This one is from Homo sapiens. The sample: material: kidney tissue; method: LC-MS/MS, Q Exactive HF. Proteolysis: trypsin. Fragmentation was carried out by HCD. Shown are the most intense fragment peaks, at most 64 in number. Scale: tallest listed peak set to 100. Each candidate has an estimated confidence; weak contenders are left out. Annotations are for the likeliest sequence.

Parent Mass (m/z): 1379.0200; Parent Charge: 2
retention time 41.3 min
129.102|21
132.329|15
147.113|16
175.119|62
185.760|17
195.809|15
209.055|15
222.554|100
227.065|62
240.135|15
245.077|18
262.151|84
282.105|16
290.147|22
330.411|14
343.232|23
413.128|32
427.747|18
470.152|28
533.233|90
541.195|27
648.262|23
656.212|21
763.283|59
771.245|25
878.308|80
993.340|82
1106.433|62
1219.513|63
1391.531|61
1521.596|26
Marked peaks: y1 +R 175.119, y2 +D 290.147, y4 +NE 533.233, y5 +D 648.262, y6 +D 763.283, y7 +D 878.308, y8 +D 993.340, y9 +L 1106.433, y10 +L 1219.513, y12 +GD 1391.531, internal ED-H2O 227.065, internal ED 245.077
Best match: [+42.0106]-M[+15.9949]ESEGGADDSAEEGDLLDDDDNEDR (0.90)
Formula: C104H157N29O57S | Calculated monoisotopic mass: 2755.9999 Da | Precursor error: +9.3 ppm | Explained intensity: 56% | Bonds covered: 10 of 24 | Protein: Heterogeneous nuclear ribonucleoproteins C1/C2 (HNRNPC, P07910) | Residues: 251-275 | Neutral mass: 2756.025 Da | Residues the ladder does not order: M1-E13, G14-D15, N22-E23